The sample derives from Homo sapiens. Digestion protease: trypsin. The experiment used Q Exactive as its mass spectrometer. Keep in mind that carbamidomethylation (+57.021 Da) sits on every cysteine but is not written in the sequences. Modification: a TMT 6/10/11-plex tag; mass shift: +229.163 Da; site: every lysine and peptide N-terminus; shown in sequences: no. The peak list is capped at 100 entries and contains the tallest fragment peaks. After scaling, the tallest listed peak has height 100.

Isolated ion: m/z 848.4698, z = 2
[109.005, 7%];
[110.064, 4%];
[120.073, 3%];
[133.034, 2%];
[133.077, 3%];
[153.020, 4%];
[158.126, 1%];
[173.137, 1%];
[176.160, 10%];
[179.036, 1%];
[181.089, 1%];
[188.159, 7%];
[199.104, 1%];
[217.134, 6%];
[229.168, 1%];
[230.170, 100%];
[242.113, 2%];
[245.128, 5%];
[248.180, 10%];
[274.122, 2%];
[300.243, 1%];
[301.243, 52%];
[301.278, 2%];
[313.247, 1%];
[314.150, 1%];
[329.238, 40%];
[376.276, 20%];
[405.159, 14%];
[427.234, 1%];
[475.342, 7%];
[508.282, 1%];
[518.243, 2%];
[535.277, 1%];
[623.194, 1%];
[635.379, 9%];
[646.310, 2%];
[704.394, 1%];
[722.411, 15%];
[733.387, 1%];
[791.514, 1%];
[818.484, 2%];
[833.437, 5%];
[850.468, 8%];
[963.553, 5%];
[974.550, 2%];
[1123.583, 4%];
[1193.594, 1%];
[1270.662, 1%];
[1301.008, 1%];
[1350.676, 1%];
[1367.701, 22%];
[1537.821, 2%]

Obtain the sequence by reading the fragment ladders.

The precursor sits at m/z 848.4698 with charge 2+, so the neutral mass is 1694.925 Da.

For the y series, read from the C-terminus and start from water plus a proton (19.018):
y1 376.276: +357.258 = K(+229.16)
y2 475.342: +99.066 = V
y3 635.379: +160.037 = C(+57.02)
y4 722.411: +87.032 = S
y5 850.468: +128.057 = Q
y6 963.553: +113.085 = L/I
y7 1123.583: +160.030 = C(+57.02)
y8 1270.662: +147.079 = F
y9 1367.701: +97.039 = P
Delta mass, final y ion to intact peptide (MH+): 328.23 = V with the terminal +229.16

For the b series, read from the N-terminus and start from a proton (1.007):
b1 329.238: +328.231 = V with the terminal +229.16
b? 733.387: +404.149 = a gap that this step does not resolve

It matches VPFCLQSCVK, which is 1694.925 Da by calculation. The mass differences alone cannot distinguish L from I.

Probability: 99%
What each peak is: internal-PF-28 = 217.134; intact tag = 230.170; internal-PF = 245.128; internal-CL = 274.122; a1 = 301.243; b1 = 329.238; y1 = 376.276; internal-PFC = 405.159; y2 = 475.342; internal-PFCL = 518.243; y3 = 635.379; y4-18 = 704.394; y4 = 722.411; b4 = 733.387; y5-17 = 833.437; y5 = 850.468; y6 = 963.553; b6 = 974.550; y7 = 1123.583; y8 = 1270.662; y9-17 = 1350.676; y9 = 1367.701